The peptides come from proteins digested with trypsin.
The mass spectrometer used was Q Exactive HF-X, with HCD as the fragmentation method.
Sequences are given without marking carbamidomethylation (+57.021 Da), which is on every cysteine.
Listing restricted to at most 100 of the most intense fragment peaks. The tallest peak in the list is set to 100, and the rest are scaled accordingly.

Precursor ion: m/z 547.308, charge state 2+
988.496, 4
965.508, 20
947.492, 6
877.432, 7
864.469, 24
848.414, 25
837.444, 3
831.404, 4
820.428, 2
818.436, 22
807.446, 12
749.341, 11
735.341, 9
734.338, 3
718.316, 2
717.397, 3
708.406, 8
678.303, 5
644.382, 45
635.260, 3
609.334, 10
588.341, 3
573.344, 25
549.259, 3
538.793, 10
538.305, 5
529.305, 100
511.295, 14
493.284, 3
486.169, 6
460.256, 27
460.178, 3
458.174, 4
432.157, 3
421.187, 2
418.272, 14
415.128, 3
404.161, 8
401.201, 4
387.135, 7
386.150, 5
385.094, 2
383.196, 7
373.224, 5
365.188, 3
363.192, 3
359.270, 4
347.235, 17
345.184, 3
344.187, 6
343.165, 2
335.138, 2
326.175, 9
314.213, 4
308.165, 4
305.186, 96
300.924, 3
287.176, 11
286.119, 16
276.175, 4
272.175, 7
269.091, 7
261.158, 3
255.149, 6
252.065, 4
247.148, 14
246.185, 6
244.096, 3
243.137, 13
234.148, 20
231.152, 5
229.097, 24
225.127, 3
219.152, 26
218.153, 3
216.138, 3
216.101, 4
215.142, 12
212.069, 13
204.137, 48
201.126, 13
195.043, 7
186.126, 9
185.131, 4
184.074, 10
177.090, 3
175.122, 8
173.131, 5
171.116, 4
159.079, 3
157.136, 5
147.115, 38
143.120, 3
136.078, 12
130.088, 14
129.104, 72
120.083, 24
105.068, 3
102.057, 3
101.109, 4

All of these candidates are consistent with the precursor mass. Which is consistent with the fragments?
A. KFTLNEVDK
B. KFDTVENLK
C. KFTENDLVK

KFTENDLVK, choice C.

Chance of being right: 0.99
Matched peaks: y1 147.115, y2 246.185, y3 359.270, y5 588.341, y7 818.436, y8 965.508, b2 276.175, b6 735.341, b8 947.492, y1-H2O 129.104, y1-NH3 130.088, b6-NH3 718.316, b7-NH3 831.404, a1 101.109, parent-H2O++ 538.305, parent-NH3++ 538.793, imm. E 102.057, imm. F 120.083
Probable second peptide in the scan: FVVAESDEAK (2+, m/z 547.78): y2 218.153, b2 247.148, y5 549.259, y6 678.303, y7 749.341, y8 848.414